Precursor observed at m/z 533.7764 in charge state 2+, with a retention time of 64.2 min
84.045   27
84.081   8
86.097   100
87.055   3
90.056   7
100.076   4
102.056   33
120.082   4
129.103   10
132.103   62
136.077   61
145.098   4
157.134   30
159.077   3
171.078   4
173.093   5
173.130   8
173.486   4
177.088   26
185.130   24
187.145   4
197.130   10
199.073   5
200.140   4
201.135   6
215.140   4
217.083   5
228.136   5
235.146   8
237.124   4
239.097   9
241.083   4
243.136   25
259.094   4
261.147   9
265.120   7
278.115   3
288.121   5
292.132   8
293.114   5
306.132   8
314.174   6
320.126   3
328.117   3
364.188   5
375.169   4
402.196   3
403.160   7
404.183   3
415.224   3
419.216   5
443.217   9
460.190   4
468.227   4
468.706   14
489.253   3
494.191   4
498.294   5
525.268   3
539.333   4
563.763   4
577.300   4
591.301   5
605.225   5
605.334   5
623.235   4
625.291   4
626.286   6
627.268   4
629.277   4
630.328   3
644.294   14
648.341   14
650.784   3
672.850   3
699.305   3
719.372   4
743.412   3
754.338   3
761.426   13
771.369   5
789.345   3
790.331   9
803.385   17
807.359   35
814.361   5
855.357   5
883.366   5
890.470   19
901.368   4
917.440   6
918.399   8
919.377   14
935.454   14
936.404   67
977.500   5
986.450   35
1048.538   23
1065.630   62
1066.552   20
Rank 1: ALYQTAIESA
Certainty: near certain
Mods: none | Elemental formula: C47H75N11O17 | Theoretical neutral mass: 1065.5342 Da | Bond coverage: 7 of 9 | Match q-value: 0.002 | Taxon: Homo sapiens | Precursor neutral mass: 1065.538 Da | Residues the ladder does not order: A1-L2, Y3-Q4
Explained peaks: 84.045 (immonium E-18) | 86.097 (immonium L/I) | 90.056 (y(1)) | 102.056 (immonium E) | 136.077 (immonium Y) | 157.134 (a(2)) | 159.077 (y(2)-18) | 177.088 (y(2)) | 185.130 (b(2)) | 288.121 (y(3)-18) | 306.132 (y(3)) | 415.224 (int. TAIE) | 419.216 (y(4)) | 525.268 (p-17^2) | 577.300 (b(5)) | 591.301 (y(6)) | 630.328 (b(6)-18) | 648.341 (b(6)) | 743.412 (b(7)-18) | 761.426 (b(7)) | 890.470 (b(8)) | 977.500 (b(9)) | 1066.552 (p)
Looks chimeric with: ALEESNYEL/2 at m/z 534.25, with 132.103 (y(1)) | 261.147 (y(2)) | 314.174 (b(3)) | 443.217 (b(4)) | 625.291 (y(5)) | 644.294 (b(6)) | 807.359 (b(7)) | 936.404 (b(8))

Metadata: The sample was taken from Homo sapiens. The sample: run type: fraction series; strain: SK-N-MC expressing HLA-A*02:01; material: cells; health: Ewing sarcoma; treatment: untreated; extract: HLA class I peptides (bb7.2 immunoprecipitation); fraction: 8. Undigested sample; no protease applied. Recorded on Orbitrap Fusion.